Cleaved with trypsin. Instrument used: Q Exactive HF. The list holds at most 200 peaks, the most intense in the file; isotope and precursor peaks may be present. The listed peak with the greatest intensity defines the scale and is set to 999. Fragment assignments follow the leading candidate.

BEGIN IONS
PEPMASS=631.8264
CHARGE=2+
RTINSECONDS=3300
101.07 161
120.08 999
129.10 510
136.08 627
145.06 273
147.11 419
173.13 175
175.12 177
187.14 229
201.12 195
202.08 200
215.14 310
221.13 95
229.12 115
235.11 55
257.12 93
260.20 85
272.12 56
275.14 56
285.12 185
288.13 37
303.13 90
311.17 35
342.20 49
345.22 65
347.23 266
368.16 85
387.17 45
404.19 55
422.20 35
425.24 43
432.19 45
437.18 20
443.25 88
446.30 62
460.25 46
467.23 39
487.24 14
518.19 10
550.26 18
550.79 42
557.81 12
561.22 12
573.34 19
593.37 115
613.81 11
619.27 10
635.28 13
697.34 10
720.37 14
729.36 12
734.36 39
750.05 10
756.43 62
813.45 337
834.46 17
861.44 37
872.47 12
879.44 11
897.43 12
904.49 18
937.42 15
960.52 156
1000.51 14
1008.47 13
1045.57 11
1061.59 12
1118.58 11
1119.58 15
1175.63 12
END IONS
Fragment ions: 120.08 (F immonium) | 136.08 (Y immonium) | 129.10 (y(1)-H2O) | 147.11 (y(1)) | 813.45 (y(7)) | 145.06 (b(2)) | 347.23 (y(3)) | 202.08 (b(3)) | 201.12 (internal SL) | 285.12 (b(4)-H2O) | 173.13 (internal SL-CO) | 960.52 (y(8)) | 593.37 (y(5)) | 303.13 (b(4)) | 260.20 (y(2)) | 368.16 (internal FGY) | 446.30 (y(4)) | 756.43 (y(6)) | 275.14 (a(4)) | 432.19 (b(5)-H2O) | 550.79 (y(10)-H2O(2+)) | 467.23 (internal GYFV) | 1119.58 (y(10)+i) | 1118.58 (y(10))
Sequence: SGGTFGYFVSLK [0.99]
PTMs: none
Elemental formula: C60H87N13O17
Monoisotopic mass: 1261.6343 Da
Mass error: +3.1 ppm
Order not shown by the fragments: S1-G2